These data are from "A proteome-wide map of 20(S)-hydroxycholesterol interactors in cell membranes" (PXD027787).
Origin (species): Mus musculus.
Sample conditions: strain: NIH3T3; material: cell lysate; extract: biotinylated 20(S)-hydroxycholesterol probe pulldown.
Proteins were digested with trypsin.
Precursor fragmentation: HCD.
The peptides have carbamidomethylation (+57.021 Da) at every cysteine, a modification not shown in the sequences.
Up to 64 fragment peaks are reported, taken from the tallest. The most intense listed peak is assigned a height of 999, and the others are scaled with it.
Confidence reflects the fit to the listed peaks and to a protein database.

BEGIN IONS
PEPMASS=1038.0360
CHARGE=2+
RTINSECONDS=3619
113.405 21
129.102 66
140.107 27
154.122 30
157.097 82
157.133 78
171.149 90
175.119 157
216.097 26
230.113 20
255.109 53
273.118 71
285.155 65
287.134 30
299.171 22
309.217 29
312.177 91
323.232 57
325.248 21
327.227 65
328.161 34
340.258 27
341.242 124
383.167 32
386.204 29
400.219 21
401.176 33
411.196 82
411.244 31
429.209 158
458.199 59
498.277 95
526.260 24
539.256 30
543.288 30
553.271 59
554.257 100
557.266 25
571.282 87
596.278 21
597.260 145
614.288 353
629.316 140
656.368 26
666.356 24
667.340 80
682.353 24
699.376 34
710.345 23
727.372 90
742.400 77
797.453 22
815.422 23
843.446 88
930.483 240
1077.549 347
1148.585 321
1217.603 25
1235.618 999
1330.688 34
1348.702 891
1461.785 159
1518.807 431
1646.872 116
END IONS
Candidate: [+43.0058]-LGNTQGIISAFSTIMSVHR
Confidence: 85%
Modifications: carbamylation on the N-terminus; Molecular formula: C89H147N27O28S; Cleavages seen: 17 of 18; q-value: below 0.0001; From protein: ATP synthase peripheral stalk subunit OSCP, mitochondrial (Atp5po, Q9DB20); Position in protein: 118-136; Organism: Mus musculus; Neutral mass: 2074.057 Da; Residues whose order the peaks leave open: G2-N3
Peak identities: y1 = 175.119, y2 = 312.177, y3 = 411.244, y4 = 498.277, y5 = 629.316, y6 = 742.400, y7 = 843.446, y8 = 930.483, y9 = 1077.549, y10 = 1148.585, y11 = 1235.618, y12 = 1348.702, y13 = 1461.785, y14 = 1518.807, y15 = 1646.872, b1 = 157.097, b3 = 328.161, b4 = 429.209, b5 = 557.266, b6 = 614.288, b7 = 727.372, y11-18 = 1217.603, y12-18 = 1330.688, y15-17^2 = 815.422, b4-18 = 411.196, b5-18 = 539.256, b6-18 = 596.278, b6-17 = 597.260, b7-17 = 710.345, a1 = 129.102, a7 = 699.376, int. NT = 216.097, int. TQ = 230.113, int. GNT-18 = 255.109, int. GNT = 273.118, int. TQG = 287.134, int. QGI = 299.171, int. TQGI = 400.219, int. GNTQ = 401.176